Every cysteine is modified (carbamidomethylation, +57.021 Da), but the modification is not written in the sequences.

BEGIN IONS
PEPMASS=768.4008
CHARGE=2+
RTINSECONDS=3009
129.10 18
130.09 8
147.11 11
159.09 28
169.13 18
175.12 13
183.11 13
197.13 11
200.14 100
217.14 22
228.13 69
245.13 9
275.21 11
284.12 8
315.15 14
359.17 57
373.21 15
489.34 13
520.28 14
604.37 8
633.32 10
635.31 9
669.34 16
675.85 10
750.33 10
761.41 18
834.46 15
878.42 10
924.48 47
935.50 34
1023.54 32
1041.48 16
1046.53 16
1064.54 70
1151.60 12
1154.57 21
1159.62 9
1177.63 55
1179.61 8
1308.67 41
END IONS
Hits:
- NLMIETTEDTIKK	0.99
Mods: none
Elemental formula: C65H114N16O24S
Precursor error: -2.7 ppm
Explained intensity: 62%
Bond coverage: 9 of 12
Organism: Homo sapiens
Measured neutral mass: 1534.787 Da
Residues the ladder does not order: N1-L2, T7-E8, T10-I11
Assignments: 129.10: y1-H2O, 130.09: y1-NH3, 147.11: y1, 200.14: a2, 217.14: internal-LM-CO, 228.13: b2, 245.13: internal-LM, 275.21: y2, 359.17: b3, 489.34: y4, 604.37: y5, 834.46: y7, 935.50: y8, 1046.53: y9-H2O, 1064.54: y9, 1159.62: y10-H2O, 1177.63: y10, 1308.67: y11
Looks chimeric with: AEWQVYKEEISR, charge 2, m/z 769.38; its peaks: 175.12: y1, 633.32: y5, 761.41: y6, 924.48: y7, 1023.54: y8, 1151.60: y9

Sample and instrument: The origin of the sample is Homo sapiens. The sample: material: retinal pigment epithelium, organelle-enriched fraction; clinical group: early AMD (Minnesota Grading System stage 2). The proteins underwent trypsin digestion. Recorded on Orbitrap Fusion Lumos.